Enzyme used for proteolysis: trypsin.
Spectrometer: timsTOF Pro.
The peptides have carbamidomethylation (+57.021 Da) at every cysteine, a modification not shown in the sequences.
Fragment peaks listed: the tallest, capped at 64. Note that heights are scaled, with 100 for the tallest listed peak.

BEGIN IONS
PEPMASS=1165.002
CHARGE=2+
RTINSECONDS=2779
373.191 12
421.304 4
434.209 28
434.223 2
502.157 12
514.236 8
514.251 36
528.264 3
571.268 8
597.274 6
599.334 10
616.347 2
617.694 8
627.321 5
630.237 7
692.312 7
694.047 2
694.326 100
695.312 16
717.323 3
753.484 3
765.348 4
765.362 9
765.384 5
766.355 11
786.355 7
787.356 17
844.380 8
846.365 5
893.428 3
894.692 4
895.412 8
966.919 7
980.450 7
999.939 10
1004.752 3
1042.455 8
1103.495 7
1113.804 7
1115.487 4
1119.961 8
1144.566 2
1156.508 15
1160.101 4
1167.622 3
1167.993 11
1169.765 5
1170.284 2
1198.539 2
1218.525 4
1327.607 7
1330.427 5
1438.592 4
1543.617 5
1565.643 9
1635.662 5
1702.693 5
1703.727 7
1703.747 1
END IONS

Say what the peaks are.
y5 694.33 | b5 514.25 | b7 787.36 | p-NH3^2+ 1156.51 | int. VLC 373.19 | a6 599.33 | y6 765.36 | b8 844.38 | y8 980.45 | y4 597.27 | b16 1635.66 | y15 1702.69 | b6 627.32 | b12 1218.53 | y7 893.43 | y10 1198.54 | y3 434.22

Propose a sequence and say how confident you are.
{"DAEVVLCGGTESMSQAPYCVR": 0.99}

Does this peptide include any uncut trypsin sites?
Missed sites: 0.